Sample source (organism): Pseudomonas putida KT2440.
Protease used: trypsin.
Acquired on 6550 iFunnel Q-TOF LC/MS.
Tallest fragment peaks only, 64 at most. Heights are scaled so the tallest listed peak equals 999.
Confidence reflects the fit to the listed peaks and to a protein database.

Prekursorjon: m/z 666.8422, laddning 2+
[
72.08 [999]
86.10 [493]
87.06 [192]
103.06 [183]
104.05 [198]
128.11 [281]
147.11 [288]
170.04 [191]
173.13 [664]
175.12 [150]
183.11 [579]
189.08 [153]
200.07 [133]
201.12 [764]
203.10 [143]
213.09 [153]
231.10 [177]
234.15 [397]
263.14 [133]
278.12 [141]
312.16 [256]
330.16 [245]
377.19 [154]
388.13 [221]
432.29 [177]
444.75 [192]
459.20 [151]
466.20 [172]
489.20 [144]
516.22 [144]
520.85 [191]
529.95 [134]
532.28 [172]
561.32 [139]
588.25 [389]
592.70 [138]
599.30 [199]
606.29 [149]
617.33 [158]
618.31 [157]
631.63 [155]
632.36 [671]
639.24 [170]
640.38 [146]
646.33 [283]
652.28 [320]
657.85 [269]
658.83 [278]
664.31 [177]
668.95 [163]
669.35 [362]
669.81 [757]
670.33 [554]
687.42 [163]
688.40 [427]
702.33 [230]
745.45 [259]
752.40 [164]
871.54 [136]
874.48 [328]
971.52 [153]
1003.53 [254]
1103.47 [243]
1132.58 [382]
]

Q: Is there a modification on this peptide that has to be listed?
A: No, nothing to report.

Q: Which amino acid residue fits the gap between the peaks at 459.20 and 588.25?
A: gap=129.05; residue=glutamate (E); residue mass=129.04

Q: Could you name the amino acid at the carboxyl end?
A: Lysine, written K.

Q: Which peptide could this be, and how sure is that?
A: VTEEEIAEVVSK - 0.99

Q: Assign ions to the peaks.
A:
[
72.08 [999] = immonium V
86.10 [493] = immonium L/I
87.06 [192] = unknown
103.06 [183] = unknown
104.05 [198] = unknown
128.11 [281] = unknown
147.11 [288] = unknown
170.04 [191] = unknown
173.13 [664] = a2
175.12 [150] = unknown
183.11 [579] = b2-H2O
189.08 [153] = unknown
200.07 [133] = unknown
201.12 [764] = b2
203.10 [143] = unknown
213.09 [153] = int. TE-H2O
231.10 [177] = int. TE
234.15 [397] = y2
263.14 [133] = unknown
278.12 [141] = unknown
312.16 [256] = b3-H2O
330.16 [245] = b3
377.19 [154] = unknown
388.13 [221] = int. EEE
432.29 [177] = y4
444.75 [192] = unknown
459.20 [151] = b4
466.20 [172] = unknown
489.20 [144] = unknown
516.22 [144] = unknown
520.85 [191] = unknown
529.95 [134] = unknown
532.28 [172] = unknown
561.32 [139] = y5
588.25 [389] = b5
592.70 [138] = unknown
599.30 [199] = unknown
606.29 [149] = unknown
617.33 [158] = unknown
618.31 [157] = unknown
631.63 [155] = unknown
632.36 [671] = y6
639.24 [170] = unknown
640.38 [146] = unknown
646.33 [283] = unknown
652.28 [320] = unknown
657.85 [269] = parent-H2O^2+
658.83 [278] = unknown
664.31 [177] = unknown
668.95 [163] = unknown
669.35 [362] = unknown
669.81 [757] = unknown
670.33 [554] = unknown
687.42 [163] = unknown
688.40 [427] = unknown
702.33 [230] = unknown
745.45 [259] = y7
752.40 [164] = unknown
871.54 [136] = unknown
874.48 [328] = y8
971.52 [153] = unknown
1003.53 [254] = y9
1103.47 [243] = unknown
1132.58 [382] = y10
]

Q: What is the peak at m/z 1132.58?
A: The ion at m/z 1132.58 is y10, corresponding to the last 10 residues (EEEIAEVVSK), charge 1+.

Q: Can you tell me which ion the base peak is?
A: The ion immonium V accounts for m/z 72.08: the immonium ion of valine.

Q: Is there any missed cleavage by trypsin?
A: There are none.